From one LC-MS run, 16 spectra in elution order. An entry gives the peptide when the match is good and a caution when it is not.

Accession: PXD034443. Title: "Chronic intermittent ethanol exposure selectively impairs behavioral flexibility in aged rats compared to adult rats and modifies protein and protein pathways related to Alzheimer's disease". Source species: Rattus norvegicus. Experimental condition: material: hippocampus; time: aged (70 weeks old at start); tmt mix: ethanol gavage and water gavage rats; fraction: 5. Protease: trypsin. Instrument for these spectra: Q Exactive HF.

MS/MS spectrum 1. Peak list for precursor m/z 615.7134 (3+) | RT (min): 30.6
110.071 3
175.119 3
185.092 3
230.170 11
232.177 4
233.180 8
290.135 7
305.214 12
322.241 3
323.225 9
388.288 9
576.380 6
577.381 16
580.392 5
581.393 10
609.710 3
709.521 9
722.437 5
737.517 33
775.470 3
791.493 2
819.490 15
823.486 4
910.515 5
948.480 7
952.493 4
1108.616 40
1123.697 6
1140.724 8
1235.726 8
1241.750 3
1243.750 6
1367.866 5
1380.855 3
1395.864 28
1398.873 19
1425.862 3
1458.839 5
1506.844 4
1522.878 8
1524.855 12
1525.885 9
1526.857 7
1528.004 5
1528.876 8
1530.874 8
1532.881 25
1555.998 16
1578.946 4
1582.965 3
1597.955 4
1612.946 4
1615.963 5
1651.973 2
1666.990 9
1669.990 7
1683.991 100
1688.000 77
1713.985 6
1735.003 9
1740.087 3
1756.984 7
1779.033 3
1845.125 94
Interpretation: [TMTpro]-K[TMTpro]PTSTK[TMTpro]PSS
Estimated confidence: 0.99
Theoretical neutral mass: 1844.1189 Da | Precursor error: -0.3 ppm | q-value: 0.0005 | Source protein: Microtubule-associated protein 4 (Map4, Q5M7W5)
Matched peaks:
* 1845.125 = prec+
* 1108.616 = y8+
* 737.517 = b1+
* 1555.998 = b6+
* 305.214 = tag ion
* 709.521 = a1+
* 290.135 = y3+
* 1123.697 = b5+
* 722.437 = y4+
* 910.515 = y6+
* 1528.004 = a6+
* 823.486 = y5+
* 1740.087 = b8+
* 609.710 = prec-H2O+++

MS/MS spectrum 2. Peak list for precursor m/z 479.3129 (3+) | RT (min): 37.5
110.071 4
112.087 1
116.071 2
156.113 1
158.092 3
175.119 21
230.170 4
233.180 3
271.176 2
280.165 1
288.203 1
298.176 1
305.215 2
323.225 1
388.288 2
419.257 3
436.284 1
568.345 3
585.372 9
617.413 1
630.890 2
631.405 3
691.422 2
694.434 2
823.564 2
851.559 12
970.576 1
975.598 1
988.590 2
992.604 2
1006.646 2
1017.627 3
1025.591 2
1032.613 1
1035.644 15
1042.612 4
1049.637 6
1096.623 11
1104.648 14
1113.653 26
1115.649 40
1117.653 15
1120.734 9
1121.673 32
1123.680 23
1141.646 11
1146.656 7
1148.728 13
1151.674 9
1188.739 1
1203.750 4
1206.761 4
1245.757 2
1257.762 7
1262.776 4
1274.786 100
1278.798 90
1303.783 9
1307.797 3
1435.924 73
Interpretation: [TMTpro]-NK[TMTpro]PSLIR
Estimated confidence: 0.75
Matched peaks:
* 1435.924 = prec+
* 175.119 = y1+
* 1035.644 = b4+
* 1148.728 = b5+
* 851.559 = b2+
* 585.372 = y5+
* 1120.734 = a5+
* 631.405 = b6++
* 158.092 = y1-NH3+
* 1017.627 = b4-H2O+
* 419.257 = b1+
* 568.345 = y5-NH3+
* 305.215 = tag ion
* 271.176 = y2-NH3+
* 823.564 = a2+
* 112.087 = immonium R-NH3
* 288.203 = y2+

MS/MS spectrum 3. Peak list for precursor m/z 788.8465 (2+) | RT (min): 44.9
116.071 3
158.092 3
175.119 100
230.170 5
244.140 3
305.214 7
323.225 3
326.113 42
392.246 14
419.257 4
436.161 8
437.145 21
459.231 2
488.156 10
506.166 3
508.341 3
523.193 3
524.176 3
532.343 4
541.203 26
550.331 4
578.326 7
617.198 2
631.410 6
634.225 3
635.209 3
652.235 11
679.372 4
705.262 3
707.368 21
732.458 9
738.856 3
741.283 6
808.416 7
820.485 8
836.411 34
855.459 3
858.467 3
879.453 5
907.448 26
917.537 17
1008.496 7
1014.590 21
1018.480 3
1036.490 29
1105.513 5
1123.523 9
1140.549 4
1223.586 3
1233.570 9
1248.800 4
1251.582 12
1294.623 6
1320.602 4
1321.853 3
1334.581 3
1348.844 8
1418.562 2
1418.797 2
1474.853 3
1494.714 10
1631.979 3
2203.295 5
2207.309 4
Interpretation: [TMTpro]-SWEEAESQC[Trioxidation]R
Estimated confidence: 0.90
Theoretical neutral mass: 1575.6796 Da | Precursor error: -0.7 ppm | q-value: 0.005 | Source protein: Brevican core protein (Bcan, P55068)
Matched peaks:
* 175.119 = y1+
* 326.113 = y2+
* 836.411 = b4+
* 1036.490 = b6+
* 907.448 = b5+
* 541.203 = y4+
* 437.145 = y3-NH3+
* 707.368 = b3+
* 392.246 = b1+
* 1251.582 = b8+
* 652.235 = y5-H2O+
* 1123.523 = b7+
* 1233.570 = b8-H2O+
* 436.161 = y3-H2O+
* 578.326 = b2+
* 305.214 = tag ion
* 808.416 = a4+
* 1008.496 = a6+
* 741.283 = y6+
* 1105.513 = b7-H2O+
* 879.453 = a5+
* 679.372 = a3+
* 550.331 = a2+
* 523.193 = y4-H2O+
* 1223.586 = a8+
* 158.092 = y1-NH3+
* 524.176 = y4-NH3+
* 1018.480 = b6-H2O+

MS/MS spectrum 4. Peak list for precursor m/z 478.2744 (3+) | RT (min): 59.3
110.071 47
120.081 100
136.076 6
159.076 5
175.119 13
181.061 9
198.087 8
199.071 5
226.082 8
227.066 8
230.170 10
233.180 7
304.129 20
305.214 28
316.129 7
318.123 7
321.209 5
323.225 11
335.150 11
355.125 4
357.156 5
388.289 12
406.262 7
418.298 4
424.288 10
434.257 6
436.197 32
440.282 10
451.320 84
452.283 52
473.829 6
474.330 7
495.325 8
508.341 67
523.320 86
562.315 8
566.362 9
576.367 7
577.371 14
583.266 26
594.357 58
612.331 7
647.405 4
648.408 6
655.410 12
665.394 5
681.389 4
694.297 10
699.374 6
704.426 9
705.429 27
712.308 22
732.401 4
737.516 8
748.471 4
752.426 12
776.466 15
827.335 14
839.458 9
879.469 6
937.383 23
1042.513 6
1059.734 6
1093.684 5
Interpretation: [TMTpro]-FAASN[Ammonia-loss]FGK[TMTpro]
Estimated confidence: 0.90
Theoretical neutral mass: 1431.8007 Da | Precursor error: +0.4 ppm | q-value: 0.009
Matched peaks:
* 120.081 = immonium F
* 523.320 = b2+
* 451.320 = y1+
* 508.341 = y2+
* 594.357 = b3+
* 452.283 = b1+
* 305.214 = tag ion
* 655.410 = y3+
* 752.426 = y4+
* 424.288 = a1+
* 839.458 = y5+
* 566.362 = a3+
* 495.325 = a2+
* 159.076 = int. AS
* 681.389 = b4+

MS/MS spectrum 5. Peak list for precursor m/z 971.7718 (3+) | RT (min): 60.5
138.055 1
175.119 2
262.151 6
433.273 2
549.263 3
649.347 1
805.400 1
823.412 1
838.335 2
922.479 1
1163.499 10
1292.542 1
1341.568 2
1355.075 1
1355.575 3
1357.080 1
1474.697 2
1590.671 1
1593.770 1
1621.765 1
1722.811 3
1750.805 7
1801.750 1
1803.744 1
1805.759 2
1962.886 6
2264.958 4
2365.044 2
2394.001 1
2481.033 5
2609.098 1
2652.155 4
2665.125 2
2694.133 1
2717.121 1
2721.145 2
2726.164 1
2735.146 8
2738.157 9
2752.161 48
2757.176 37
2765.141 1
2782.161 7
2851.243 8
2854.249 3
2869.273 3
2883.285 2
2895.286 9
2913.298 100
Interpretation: unidentified

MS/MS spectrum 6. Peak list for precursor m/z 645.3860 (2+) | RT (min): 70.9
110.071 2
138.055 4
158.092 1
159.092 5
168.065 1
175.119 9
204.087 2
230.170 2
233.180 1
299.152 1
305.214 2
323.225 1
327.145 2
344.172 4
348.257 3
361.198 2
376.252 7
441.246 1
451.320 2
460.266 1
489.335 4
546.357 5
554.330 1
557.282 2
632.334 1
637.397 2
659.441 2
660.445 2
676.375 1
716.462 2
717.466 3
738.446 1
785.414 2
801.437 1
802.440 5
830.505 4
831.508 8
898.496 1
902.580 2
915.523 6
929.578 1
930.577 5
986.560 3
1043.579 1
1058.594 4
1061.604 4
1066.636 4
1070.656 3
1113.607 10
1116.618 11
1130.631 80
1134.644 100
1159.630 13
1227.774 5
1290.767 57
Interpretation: [TMTpro]-AIGLGNVWR
Estimated confidence: 0.90
Theoretical neutral mass: 1288.7576 Da | Precursor error: -0.2 ppm | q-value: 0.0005 | Source protein: Sodium- and chloride-dependent GABA transporter 1 (Slc6a1, P23978)
Matched peaks:
* 175.119 = y1+
* 376.252 = b1+
* 159.092 = immonium W
* 546.357 = b3+
* 344.172 = y2-NH3+
* 489.335 = b2+
* 830.505 = b6+
* 348.257 = a1+
* 305.214 = tag ion
* 361.198 = y2+
* 557.282 = y4-NH3+
* 716.462 = b5+
* 659.441 = b4+
* 158.092 = y1-NH3+
* 801.437 = y7+
* 460.266 = y3+
* 929.578 = b7+

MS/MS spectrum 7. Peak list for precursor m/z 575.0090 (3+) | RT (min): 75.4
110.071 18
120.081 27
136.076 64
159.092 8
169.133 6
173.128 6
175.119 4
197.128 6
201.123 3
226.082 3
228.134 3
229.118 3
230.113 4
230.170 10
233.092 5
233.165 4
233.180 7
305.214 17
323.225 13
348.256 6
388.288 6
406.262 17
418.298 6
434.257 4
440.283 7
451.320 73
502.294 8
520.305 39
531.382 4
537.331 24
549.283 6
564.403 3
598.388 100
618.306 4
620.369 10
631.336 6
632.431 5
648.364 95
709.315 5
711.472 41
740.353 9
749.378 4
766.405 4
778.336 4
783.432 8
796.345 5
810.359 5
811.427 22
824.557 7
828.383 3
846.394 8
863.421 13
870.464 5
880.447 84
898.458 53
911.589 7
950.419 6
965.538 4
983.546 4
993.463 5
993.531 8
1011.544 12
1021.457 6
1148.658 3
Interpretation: [TMTpro]-TNQYSILFK[TMTpro] with an M+1 precursor
Estimated confidence: 0.99
Theoretical neutral mass: 1721.0009 Da | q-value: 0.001 | Source protein: Superkiller complex protein 8 (Skic8, Q4V7A0)
Matched peaks:
* 598.388 = y2+
* 648.364 = b3+
* 880.447 = b5-H2O+
* 451.320 = y1+
* 136.076 = immonium Y
* 898.458 = b5+
* 711.472 = y3+
* 520.305 = b2+
* 120.081 = immonium F
* 811.427 = b4+
* 406.262 = b1+
* 305.214 = tag ion
* 1011.544 = b6+
* 620.369 = a3+
* 783.432 = a4+
* 993.531 = b6-H2O+
* 502.294 = b2-H2O+
* 824.557 = y4+
* 911.589 = y5+
* 173.128 = int. SI-CO
* 631.336 = b3-NH3+
* 870.464 = a5+
* 983.546 = a6+
* 201.123 = int. SI

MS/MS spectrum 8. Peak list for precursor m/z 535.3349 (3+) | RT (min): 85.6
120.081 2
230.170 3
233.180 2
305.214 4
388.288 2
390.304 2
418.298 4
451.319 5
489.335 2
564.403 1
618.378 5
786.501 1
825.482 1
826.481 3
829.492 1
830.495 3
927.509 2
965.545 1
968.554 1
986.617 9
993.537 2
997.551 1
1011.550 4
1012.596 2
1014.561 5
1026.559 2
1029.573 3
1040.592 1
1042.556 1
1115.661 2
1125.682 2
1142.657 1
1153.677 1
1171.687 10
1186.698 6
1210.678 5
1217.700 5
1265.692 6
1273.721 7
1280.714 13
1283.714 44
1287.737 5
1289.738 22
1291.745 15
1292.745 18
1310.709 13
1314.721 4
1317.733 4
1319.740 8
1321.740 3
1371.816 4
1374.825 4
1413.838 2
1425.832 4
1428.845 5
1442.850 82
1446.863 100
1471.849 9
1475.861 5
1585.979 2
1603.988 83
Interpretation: not identified

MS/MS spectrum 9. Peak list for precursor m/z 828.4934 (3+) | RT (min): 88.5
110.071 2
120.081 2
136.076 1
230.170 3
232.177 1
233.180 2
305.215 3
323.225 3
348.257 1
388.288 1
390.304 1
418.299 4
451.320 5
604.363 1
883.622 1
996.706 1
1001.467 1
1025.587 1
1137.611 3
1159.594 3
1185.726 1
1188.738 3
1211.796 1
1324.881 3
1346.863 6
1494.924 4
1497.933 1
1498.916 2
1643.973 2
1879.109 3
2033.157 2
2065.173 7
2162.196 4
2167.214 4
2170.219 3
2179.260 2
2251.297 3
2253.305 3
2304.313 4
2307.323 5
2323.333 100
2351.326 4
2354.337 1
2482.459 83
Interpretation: [TMTpro]-IGEGFLTDLSQLK[TMTpro]K[TMTpro] plus a sodium ion in place of a proton (+21.982 Da), site not determined
Estimated confidence: 0.40
Matched peaks:
* 451.320 = y1+
* 418.299 = b1+
* 305.215 = tag ion
* 1324.881 = y6+
* 1159.594 = b8+
* 120.081 = immonium F
* 2033.157 = b13+
* 604.363 = b3+
* 390.304 = a1+
* 1211.796 = y5+
* 883.622 = y2+
* 996.706 = y3+

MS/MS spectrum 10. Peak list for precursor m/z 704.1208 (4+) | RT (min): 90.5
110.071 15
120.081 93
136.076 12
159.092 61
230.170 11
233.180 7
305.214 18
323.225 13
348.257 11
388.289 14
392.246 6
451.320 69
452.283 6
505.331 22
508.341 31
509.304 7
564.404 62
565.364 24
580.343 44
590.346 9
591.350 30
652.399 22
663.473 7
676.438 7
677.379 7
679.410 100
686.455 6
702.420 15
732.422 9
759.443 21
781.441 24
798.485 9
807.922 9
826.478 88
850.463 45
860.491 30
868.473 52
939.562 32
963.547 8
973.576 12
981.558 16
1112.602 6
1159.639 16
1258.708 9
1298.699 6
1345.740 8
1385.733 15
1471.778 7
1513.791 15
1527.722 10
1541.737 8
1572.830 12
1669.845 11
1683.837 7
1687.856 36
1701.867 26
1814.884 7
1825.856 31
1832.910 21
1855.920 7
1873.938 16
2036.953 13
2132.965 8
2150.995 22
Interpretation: unidentified

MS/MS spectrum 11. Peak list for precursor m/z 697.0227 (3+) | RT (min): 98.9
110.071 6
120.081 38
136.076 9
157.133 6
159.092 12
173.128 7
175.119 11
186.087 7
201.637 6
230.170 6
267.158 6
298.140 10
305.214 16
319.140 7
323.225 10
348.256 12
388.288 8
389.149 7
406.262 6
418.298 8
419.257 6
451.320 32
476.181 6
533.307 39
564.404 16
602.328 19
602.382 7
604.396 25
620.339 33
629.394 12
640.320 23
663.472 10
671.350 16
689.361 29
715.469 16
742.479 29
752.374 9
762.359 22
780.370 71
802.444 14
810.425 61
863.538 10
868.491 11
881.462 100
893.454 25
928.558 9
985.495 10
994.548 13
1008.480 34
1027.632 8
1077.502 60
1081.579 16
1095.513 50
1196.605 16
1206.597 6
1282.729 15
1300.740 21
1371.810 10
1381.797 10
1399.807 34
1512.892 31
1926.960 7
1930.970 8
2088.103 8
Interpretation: [TMTpro]-PMSC[Carbamidomethyl]LDSIALGFNFGR
Estimated confidence: 0.99
Theoretical neutral mass: 2088.0457 Da | Precursor error: +0.3 ppm | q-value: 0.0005 | Source protein: Microtubule-associated protein 2 (Map2, P15146)
Matched peaks:
* 881.462 = y8+
* 780.370 = b4+
* 810.425 = y7+
* 1077.502 = b7-H2O+
* 1095.513 = b7+
* 533.307 = b2+
* 120.081 = immonium F
* 1008.480 = b6+
* 620.339 = b3+
* 893.454 = b5+
* 640.320 = y5+
* 762.359 = b4-H2O+
* 602.328 = b3-H2O+
* 305.214 = tag ion
* 1081.579 = y10+
* 1196.605 = y11+
* 994.548 = y9+
* 175.119 = y1+
* 752.374 = a4+
* 389.149 = int. C[Carbamidomethyl]LD
* 319.140 = int. GFN
* 476.181 = int. SC[Carbamidomethyl]LD

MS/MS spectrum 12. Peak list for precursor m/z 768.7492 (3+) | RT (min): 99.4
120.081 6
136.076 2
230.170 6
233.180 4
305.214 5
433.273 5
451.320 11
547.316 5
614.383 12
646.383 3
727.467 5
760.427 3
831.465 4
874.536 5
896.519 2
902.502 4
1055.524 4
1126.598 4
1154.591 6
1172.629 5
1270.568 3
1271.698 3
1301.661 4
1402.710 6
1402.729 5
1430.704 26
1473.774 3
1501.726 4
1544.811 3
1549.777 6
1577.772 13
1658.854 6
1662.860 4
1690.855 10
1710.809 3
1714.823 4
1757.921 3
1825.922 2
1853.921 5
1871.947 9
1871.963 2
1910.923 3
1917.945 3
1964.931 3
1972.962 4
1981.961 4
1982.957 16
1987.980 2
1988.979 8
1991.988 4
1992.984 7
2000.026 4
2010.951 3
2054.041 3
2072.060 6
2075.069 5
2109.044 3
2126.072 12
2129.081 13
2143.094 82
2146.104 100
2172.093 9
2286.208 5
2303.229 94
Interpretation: [TMTpro]-QNVNAAMVFEFLYK[TMTpro] with a sodium ion in place of a proton (+21.982 Da) (unlocalised)
Estimated confidence: 0.90
Source protein: AP-2 complex subunit mu (Ap2m1, P84092)
Matched peaks:
* 1430.704 = b10+
* 1577.772 = b11+
* 614.383 = y2+
* 451.320 = y1+
* 1690.855 = b12+
* 1658.854 = y11+
* 120.081 = immonium F
* 1402.710 = a10+
* 1549.777 = a11+
* 433.273 = b1+
* 1172.629 = y6+
* 727.467 = y3+
* 1853.921 = b13+
* 305.214 = tag ion
* 1402.729 = y8+
* 874.536 = y4+
* 547.316 = b2+
* 1662.860 = a12+
* 831.465 = b5+
* 902.502 = b6+
* 1271.698 = y7+
* 1473.774 = y9+
* 646.383 = b3+
* 760.427 = b4+
* 1544.811 = y10+
* 1757.921 = y12+
* 1871.963 = y13+
* 1825.922 = a13+
* 136.076 = immonium Y

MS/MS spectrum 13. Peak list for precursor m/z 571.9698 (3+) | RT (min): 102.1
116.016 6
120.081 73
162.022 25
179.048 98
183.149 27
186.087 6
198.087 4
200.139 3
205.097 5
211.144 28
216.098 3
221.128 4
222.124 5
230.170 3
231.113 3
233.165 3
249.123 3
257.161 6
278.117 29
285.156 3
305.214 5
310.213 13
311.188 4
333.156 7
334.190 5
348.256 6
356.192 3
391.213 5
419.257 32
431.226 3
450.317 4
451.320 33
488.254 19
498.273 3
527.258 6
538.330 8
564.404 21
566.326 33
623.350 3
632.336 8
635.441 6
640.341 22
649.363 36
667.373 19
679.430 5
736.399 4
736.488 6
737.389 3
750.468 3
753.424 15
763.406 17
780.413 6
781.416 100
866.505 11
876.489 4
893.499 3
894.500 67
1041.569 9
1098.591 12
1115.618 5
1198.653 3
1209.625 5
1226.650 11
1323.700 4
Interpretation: [TMTpro]-NFTNLFGQPLVC[Carbamidomethyl]
Estimated confidence: 0.99
Theoretical neutral mass: 1712.8881 Da | Precursor error: -0.3 ppm | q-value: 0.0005 | Source protein: Protein SCAI (Scai, A0A8I6GB80)
Matched peaks:
* 781.416 = b4+
* 179.048 = y1+
* 120.081 = immonium F
* 894.500 = b5+
* 649.363 = b3-H2O+
* 566.326 = b2+
* 419.257 = b1+
* 278.117 = y2+
* 211.144 = int. PL
* 183.149 = int. PL-CO
* 667.373 = b3+
* 488.254 = y4+
* 763.406 = b4-H2O+
* 753.424 = a4+
* 310.213 = int. PLV
* 1098.591 = b7+
* 1226.650 = b8+
* 866.505 = a5+
* 1041.569 = b6+
* 538.330 = a2+
* 333.156 = int. FGQ
* 186.087 = int. GQ
* 205.097 = int. FG
* 1209.625 = b8-NH3+
* 305.214 = tag ion
* 876.489 = b5-H2O+
* 1323.700 = b9+
* 221.128 = int. FT-CO
* 198.087 = int. TN-H2O
* 231.113 = int. FT-H2O
* 249.123 = int. FT
* 1198.653 = a8+
* 216.098 = int. TN

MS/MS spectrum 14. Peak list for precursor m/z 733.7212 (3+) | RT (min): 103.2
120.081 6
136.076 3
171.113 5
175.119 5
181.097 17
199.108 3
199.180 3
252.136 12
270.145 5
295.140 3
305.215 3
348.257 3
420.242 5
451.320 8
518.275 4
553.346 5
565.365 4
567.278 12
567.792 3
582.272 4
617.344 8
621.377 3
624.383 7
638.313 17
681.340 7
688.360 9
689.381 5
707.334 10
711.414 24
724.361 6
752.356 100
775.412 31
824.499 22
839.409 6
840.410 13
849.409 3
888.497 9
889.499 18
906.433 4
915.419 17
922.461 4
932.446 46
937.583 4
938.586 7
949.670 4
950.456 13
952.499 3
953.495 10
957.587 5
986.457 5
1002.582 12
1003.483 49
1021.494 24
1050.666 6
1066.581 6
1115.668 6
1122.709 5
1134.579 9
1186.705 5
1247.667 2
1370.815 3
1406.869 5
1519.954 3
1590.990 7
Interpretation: [TMTpro]-DM[Oxidation]ANPTALLLSAVMM[Dioxidation]LR
Estimated confidence: 0.50
Next best: [TMTpro]-DM[Oxidation]ANPTALLLSAVM[Dioxidation]MLR (0.40)
Too few site-determining ions to place the modification firmly.
Source protein: Isocitrate dehydrogenase [NAD] subunit alpha, mitochondrial (Idh3a, Q99NA5)
Matched peaks, assuming the first:
* 752.356 = b4+
* 1003.483 = b7-H2O+
* 932.446 = b6-H2O+
* 1021.494 = b7+
* 181.097 = int. PT-H2O
* 638.313 = b3+
* 950.456 = b6+
* 567.278 = b2+
* 252.136 = int. PTA-H2O
* 1134.579 = b8+
* 688.360 = b4-CH4SO+
* 681.340 = y5+
* 724.361 = a4+
* 839.409 = y7+
* 171.113 = int. AV
* 175.119 = y1+
* 420.242 = b1+
* 270.145 = int. PTA
* 582.272 = y4+
* 922.461 = a6+
* 952.499 = y8+
* 849.409 = b5+
* 305.215 = tag ion
* 199.108 = int. PT
* 1247.667 = b9+

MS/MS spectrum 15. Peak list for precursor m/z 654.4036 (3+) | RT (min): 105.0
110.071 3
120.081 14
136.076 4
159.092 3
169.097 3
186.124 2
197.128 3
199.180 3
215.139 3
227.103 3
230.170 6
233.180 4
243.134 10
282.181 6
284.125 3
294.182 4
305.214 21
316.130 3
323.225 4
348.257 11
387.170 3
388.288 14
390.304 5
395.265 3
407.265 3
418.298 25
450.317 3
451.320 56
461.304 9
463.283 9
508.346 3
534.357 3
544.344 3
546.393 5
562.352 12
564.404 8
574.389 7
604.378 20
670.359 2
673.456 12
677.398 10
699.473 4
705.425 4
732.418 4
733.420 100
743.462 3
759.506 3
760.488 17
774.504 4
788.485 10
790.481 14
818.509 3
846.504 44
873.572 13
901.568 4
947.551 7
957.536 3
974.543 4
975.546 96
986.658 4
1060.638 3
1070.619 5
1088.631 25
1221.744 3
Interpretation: [TMTpro]-IWELELIN[Ammonia-loss]VLK[TMTpro]
Estimated confidence: 0.75
Matched peaks:
* 733.420 = b3+
* 975.546 = b5+
* 451.320 = y1+
* 846.504 = b4+
* 1088.631 = b6+
* 418.298 = b1+
* 305.214 = tag ion
* 604.378 = b2+
* 760.488 = y4+
* 873.572 = y5+
* 243.134 = int. EL
* 564.404 = y2+
* 947.551 = a5+
* 546.393 = y2-H2O+
* 390.304 = a1+
* 1070.619 = b6-H2O+
* 705.425 = a3+
* 986.658 = y6+
* 159.092 = immonium W
* 743.462 = y4-NH3+
* 1060.638 = a6+
* 957.536 = b5-H2O+
* 818.509 = a4+
* 316.130 = int. WE
* 215.139 = int. EL-CO

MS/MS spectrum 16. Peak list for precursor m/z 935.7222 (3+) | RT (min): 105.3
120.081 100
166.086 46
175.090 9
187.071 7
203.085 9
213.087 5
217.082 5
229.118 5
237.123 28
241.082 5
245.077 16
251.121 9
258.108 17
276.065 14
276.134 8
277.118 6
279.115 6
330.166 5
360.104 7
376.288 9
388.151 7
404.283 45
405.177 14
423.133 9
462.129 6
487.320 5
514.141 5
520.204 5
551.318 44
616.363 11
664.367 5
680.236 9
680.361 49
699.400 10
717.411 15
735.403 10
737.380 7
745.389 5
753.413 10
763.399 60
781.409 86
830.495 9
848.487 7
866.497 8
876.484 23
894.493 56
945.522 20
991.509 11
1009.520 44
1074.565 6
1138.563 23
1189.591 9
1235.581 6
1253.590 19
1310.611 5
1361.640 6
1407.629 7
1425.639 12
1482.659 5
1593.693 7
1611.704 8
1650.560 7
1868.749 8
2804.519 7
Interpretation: [TMTpro]-VM[Oxidation]ETLDEDGDGEC[Carbamidomethyl]DFQEFMAF
Estimated confidence: 0.99
Theoretical neutral mass: 2804.1464 Da | Precursor error: -0.6 ppm | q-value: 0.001 | Source protein: Protein S100-B (S100b, P04631)
Matched peaks:
* 120.081 = immonium F
* 781.409 = b4+
* 763.399 = b4-H2O+
* 894.493 = b5+
* 680.361 = b3+
* 166.086 = y1+
* 404.283 = b1+
* 551.318 = b2+
* 1009.520 = b6+
* 237.123 = y2+
* 876.484 = b5-H2O+
* 1138.563 = b7+
* 945.522 = b6-CH4SO+
* 1253.590 = b8+
* 258.108 = int. QE
* 245.077 = int. DE
* 717.411 = b4-CH4SO+
* 405.177 = int. FQE
* 276.065 = int. C[Carbamidomethyl]D
* 1425.639 = b10+
* 616.363 = b3-CH4SO+
* 991.509 = b6-H2O+
* 753.413 = a4+
* 376.288 = a1+
* 830.495 = b5-CH4SO+
* 175.090 = int. MA-CO
* 203.085 = int. MA
* 251.121 = int. FM-CO
* 423.133 = int. C[Carbamidomethyl]DF
* 1189.591 = b8-CH4SO+
* 276.134 = int. FQ
* 1868.749 = b14-H2O+
* 866.497 = a5+
* 1611.704 = b12+
* 1407.629 = b10-H2O+
* 1593.693 = b12-H2O+
* 187.071 = int. GE
* 360.104 = int. DED
* 1650.560 = y14-NH3+
* 279.115 = int. FM
* 1074.565 = b7-CH4SO+
* 1235.581 = b8-H2O+
* 462.129 = int. DGEC[Carbamidomethyl]
* 277.118 = int. EF
* 1361.640 = b10-CH4SO+
* 217.082 = int. DE-CO
* 229.118 = int. LD
* 487.320 = b2-CH4SO+
* 1310.611 = b9+
* 330.166 = int. TLD
* 520.204 = int. DFQE
* 1482.659 = b11+